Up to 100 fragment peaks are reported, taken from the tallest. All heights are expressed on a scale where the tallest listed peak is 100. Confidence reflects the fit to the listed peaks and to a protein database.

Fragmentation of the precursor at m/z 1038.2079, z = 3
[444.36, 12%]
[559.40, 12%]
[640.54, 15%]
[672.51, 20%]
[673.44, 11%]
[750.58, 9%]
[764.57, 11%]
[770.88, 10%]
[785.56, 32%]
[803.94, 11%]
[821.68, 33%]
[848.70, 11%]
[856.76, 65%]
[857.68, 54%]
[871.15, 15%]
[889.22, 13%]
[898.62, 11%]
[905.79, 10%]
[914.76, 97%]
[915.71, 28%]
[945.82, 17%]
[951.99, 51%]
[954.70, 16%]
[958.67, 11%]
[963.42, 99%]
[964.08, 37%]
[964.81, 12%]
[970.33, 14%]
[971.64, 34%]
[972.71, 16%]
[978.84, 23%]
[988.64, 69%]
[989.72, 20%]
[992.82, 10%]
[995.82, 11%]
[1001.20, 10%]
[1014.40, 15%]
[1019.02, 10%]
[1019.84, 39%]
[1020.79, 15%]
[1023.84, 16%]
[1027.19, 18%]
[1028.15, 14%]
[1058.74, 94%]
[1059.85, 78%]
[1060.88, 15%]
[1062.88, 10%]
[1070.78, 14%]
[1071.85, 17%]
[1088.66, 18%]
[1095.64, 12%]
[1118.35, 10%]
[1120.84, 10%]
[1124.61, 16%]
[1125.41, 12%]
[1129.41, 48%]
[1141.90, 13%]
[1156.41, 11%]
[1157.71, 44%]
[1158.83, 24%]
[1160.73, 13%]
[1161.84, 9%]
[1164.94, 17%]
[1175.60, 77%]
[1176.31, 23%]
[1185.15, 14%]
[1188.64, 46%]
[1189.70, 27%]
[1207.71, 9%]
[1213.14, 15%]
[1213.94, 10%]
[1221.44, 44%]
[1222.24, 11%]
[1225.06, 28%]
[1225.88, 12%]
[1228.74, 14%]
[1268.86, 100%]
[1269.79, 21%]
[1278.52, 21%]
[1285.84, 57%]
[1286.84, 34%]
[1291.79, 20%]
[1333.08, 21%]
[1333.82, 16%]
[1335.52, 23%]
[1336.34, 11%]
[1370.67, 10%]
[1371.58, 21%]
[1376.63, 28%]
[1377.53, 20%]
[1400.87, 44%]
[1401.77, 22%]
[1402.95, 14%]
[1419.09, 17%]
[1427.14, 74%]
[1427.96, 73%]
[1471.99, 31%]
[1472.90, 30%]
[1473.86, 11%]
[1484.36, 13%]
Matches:
* LFTSESVTEGHPDKIADQVSDAILDAILK | secure, 99%
PTMs: none | Precursor mass error: +1.4 ppm | Source protein: S-adenosylmethionine synthase (metK, A6QHX0) | Order not fixed by the main ion series: L1-S4, E5-V7, E9-H11, P12-I15, I27-K29
Identified fragments:
  963.42 y18++
  914.76 y17++ or b17++
  1058.74 y10
  1059.85 y10 isotope
  1175.60 y22++
  1427.14 y27++ or b27++
  1285.84 y12
  1129.41 b21++
  1188.64 b11
  1400.87 y13
  1221.44 b23++
  1157.71 y11
  1286.84 y12 isotope
  971.64 y9
  821.68 b15++
  785.56 y7
  1471.99 y14
  1472.90 y14 isotope
  1189.70 b11 isotope
  1158.83 y11 isotope
  1335.52 b25++
  978.84 b18++
  1401.77 y13 isotope
  1333.08 y25++
  672.51 y6
  1071.85 b20++
  1164.94 b22++
  972.71 y9 isotope
  1124.61 y21++
  444.36 y4
  559.40 y5
  764.57 b7
  673.44 y6 isotope
  1370.67 b26++

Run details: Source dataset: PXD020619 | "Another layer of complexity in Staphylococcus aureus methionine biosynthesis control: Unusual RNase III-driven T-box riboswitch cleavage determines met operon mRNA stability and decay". Biological source: Staphylococcus aureus subsp. aureus str. Newman. Sample details: strain: Newman; material: cells; medium: chemically defined medium without methionine; treatment: methionine addition after methionine deprivation; dose: 10 mM methionine; time: 240 min after methionine addition; method: Orbitrap Elite, label-free. Digestion enzyme: trypsin. Fragmentation technique: CID. Fragment masses are of low resolution, good to about 0.5 m/z.